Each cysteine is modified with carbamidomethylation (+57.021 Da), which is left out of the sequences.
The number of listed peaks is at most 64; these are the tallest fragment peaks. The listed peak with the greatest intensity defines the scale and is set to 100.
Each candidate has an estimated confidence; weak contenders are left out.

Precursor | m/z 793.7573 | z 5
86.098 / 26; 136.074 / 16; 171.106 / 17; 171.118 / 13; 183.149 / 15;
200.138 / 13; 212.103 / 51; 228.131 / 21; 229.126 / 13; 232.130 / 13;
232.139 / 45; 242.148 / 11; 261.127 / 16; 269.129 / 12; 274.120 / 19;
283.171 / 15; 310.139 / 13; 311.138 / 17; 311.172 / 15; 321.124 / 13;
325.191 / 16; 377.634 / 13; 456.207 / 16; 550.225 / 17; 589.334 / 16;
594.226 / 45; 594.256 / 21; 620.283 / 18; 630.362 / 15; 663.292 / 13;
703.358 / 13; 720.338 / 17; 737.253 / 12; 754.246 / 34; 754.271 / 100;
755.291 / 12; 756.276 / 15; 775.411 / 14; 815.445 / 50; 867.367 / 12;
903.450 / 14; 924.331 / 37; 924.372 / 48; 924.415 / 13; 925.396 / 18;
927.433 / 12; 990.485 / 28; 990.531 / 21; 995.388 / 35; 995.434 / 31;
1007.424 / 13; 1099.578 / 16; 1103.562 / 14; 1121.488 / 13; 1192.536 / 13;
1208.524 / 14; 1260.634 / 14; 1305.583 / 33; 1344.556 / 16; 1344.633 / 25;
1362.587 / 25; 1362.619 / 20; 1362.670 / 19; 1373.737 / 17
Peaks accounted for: y2 +GR = 232.139 | y5 +SCD = 594.226 | y6 +C = 754.271 | y6^2 = 377.634 | y8 +GI = 924.372 | y9 +A = 995.388 | y12 +GGV = 1208.524 | y13 +P = 1305.583 | b3 +GLA = 242.148 | b6 +PLH = 589.334 | b7 +W = 775.411 | b13 = 1362.619 | b22-18^2 = 1192.536 | int PGG = 212.103 | int GVA = 228.131 | int PGGV = 311.172 | int PTEQ = 456.207 | imm(L/I) = 86.098 | imm(Y) = 136.074
Match: GLAPLHWADDDGNPTEQYPLNPNGSPGGVAGICSCDGR, highly likely, 90%
Mods: only the fixed ones
Chemical formula: C167H250N50O59S2
Monoisotopic mass: 3963.7541 Da
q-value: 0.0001
Stretches of unproven order: G1-A3, P4-H6, A8-N13, P14-S25, G27-V29, G31-I32, S34-D36, G37-R38

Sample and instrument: The specimen is from Homo sapiens. Tryptic peptides from 4 µg cell lysate, injected onto 2 m monolithic silica C18 capillary column (100 µm i.d.), 8 h gradient at 500 nL/min, TripleTOF 5600. Recorded for this sample: material: induced pluripotent stem cells; strain: 32R1-P32. The digestion used trypsin. Instrument of acquisition: TripleTOF 5600.